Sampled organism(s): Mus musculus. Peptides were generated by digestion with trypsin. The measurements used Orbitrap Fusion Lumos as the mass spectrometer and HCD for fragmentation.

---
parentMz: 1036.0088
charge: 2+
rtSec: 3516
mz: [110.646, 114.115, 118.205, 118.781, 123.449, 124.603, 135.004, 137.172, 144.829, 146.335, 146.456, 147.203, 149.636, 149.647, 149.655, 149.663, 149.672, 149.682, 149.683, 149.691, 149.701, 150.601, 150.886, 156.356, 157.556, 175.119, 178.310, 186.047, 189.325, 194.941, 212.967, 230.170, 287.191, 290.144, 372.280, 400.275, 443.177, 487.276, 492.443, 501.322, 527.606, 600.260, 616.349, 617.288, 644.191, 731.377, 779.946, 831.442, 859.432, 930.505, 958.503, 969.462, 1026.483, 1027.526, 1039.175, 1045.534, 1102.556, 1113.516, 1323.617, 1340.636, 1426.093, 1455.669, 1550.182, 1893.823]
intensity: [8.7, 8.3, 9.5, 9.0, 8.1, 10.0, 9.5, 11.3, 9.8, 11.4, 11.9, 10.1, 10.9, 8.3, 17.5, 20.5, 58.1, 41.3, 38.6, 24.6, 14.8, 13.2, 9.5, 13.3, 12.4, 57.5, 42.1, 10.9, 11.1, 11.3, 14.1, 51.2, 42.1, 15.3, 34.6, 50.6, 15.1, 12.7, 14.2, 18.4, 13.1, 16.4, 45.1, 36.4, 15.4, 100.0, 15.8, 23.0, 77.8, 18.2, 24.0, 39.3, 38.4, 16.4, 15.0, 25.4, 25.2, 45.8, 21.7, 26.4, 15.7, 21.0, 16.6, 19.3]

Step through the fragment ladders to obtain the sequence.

The precursor has m/z 1036.0088 and charge 2+, which gives a neutral mass of 2070.003 Da.

y ions read from the C-terminal end; the starting point is water plus a proton (19.018):
y1 175.119: +156.101 = R
y2 290.144: +115.025 = D
y ion 617.288: +327.144 = a gap, not read here
y ion 969.462: +352.174 = a gap, not read here
y ion 1026.483: +57.021 = G
y ion 1113.516: +87.033 = S
y ion 1340.636: +227.120 = a mass that would fit A + R, or L/I + N, or Q + V
y ion 1455.669: +115.033 = D
Gap between the last y ion and the whole peptide (MH+): 615.34 = a gap, not read here

b series | from N-terminus | start H+ (1.007):
b1 287.191: +286.184 = G with the terminal +229.16
b2 400.275: +113.084 = L/I
b3 501.322: +101.047 = T
b4 616.349: +115.027 = D
b5 731.377: +115.028 = D
b6 859.432: +128.055 = Q
b7 958.503: +99.071 = V
b8 1045.534: +87.031 = S
b9 1102.556: +57.022 = G

Putting the steps together: [+229.1629]-GLTDDQVSG<gap 352.174><gap 327.144>DR. This is not a full sequence. Read L as L or I.

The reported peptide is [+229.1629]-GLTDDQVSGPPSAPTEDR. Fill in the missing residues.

- PPSA: calculated 352.175, observed 352.174
- PTE: calculated 327.143, observed 327.144
Total: 2070.007 Da calculated, 2070.003 Da from the precursor.

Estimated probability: 99%
Labelled peaks:
175.119,y1
230.170,cleaved tag
287.191,b1
290.144,y2
372.280,a2
400.275,b2
443.177,internal PTED
501.322,b3
600.260,y5-NH3
616.349,b4
617.288,y5
731.377,b5
831.442,a6
859.432,b6
930.505,a7
958.503,b7
969.462,y9
1026.483,y10
1027.526,b8-H2O
1045.534,b8
1102.556,b9
1113.516,y11
1323.617,y13-NH3
1340.636,y13
1455.669,y14